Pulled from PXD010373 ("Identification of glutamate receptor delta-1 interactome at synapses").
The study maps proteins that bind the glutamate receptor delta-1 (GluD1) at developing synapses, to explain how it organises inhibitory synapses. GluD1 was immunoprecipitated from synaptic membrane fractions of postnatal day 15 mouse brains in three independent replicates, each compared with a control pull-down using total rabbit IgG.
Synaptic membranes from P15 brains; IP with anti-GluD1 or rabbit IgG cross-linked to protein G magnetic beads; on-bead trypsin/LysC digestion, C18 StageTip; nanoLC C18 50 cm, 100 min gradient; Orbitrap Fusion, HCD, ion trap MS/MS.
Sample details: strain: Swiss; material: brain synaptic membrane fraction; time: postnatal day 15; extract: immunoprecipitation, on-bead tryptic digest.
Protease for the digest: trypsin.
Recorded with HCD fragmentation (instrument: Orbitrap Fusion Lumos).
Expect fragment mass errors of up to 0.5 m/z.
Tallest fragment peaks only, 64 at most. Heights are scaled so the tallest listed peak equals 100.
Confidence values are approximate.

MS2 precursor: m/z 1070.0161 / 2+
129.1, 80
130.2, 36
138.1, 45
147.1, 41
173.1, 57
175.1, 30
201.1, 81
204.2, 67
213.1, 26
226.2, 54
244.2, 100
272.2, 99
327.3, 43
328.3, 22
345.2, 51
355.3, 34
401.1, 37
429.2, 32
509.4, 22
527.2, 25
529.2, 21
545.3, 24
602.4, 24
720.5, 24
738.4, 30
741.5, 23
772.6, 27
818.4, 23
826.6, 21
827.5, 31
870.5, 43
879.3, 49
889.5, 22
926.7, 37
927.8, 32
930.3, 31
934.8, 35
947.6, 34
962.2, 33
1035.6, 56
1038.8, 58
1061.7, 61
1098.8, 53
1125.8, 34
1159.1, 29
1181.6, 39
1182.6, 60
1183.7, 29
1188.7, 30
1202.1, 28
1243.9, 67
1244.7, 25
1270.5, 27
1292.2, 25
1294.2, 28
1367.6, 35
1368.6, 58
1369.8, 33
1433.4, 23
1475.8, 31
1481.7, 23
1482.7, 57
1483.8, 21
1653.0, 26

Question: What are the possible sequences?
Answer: SLAESGLNWFSESEEKTPK, high, 99%

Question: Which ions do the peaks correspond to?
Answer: 147.1 is y_1+, 345.2 is y_3+, 602.4 is y_5+, 818.4 is y_7+, 947.6 is y_8+, 1181.6 is y_10+, 1367.6 is y_11+, 1481.7 is y_12+, 741.5 is y_12++, 826.6 is y_14++, 934.8 is y_16++, 201.1 is b_2+, 272.2 is b_3+, 401.1 is b_4+, 545.3 is b_6+, 772.6 is b_8+, 129.1 is y_1-H2O+, 226.2 is y_2-H2O+, 527.2 is b_6-H2O+, 173.1 is a_2+, 244.2 is y_2+ or a_3+

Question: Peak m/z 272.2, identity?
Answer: That peak, m/z 272.2, is b_3+: the first 3 residues (SLA), charge 1+.

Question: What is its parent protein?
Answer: Neuron navigator 1 (Nav1, Q8CH77), residues 467 to 485.

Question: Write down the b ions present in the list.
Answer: b2, b3, b4, b6 and b8.